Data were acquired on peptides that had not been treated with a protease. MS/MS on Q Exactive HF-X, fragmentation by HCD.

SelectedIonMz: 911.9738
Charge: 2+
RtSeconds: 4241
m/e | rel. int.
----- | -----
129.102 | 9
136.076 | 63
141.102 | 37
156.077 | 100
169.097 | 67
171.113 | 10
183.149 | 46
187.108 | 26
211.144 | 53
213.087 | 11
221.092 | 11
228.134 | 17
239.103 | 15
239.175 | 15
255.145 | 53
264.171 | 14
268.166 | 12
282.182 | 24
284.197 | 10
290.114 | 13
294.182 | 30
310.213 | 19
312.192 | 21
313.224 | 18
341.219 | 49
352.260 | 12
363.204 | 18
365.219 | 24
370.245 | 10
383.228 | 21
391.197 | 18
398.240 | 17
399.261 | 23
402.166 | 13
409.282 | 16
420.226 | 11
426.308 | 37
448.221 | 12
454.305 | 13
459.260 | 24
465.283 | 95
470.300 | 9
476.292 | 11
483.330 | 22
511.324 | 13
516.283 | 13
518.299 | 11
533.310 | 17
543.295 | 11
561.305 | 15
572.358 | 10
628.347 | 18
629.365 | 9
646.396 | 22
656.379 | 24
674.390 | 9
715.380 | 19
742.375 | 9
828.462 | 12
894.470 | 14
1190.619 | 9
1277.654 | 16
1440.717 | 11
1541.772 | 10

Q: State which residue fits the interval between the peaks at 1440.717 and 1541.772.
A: The gap is 101.055, which matches threonine (T), residue mass 101.048.

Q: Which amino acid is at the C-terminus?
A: Histidine (H)

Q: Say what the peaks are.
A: imm Y at 136.076, a2 at 141.102, y1 at 156.077, b2 at 169.097, internal PL-CO at 183.149, internal PL at 211.144, y2 at 255.145, b3-H2O at 264.171, b3 at 282.182, internal PLT-H2O at 294.182, internal PIV at 310.213, internal PLT at 312.192, b4-H2O at 365.219, b4 at 383.228, y4 at 465.283, y5 at 628.347, y6 at 715.380, y7 at 828.462, y10 at 1190.619, y11 at 1277.654, y12 at 1440.717, y13 at 1541.772

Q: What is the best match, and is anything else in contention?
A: APLTYSTNFLSYPIVH, high

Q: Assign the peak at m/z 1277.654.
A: At m/z 1277.654 the ion is y11, which denotes the last 11 residues (STNFLSYPIVH), charge 1+.

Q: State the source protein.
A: Cuticle protein 6 (HERILL_LOCUS6499, A0A7R8UN36), residues 240 to 255.

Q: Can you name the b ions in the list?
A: b2, b3 and b4.

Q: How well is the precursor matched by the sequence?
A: The deviation from the calculated m/z of 911.9723 is +1.6 ppm.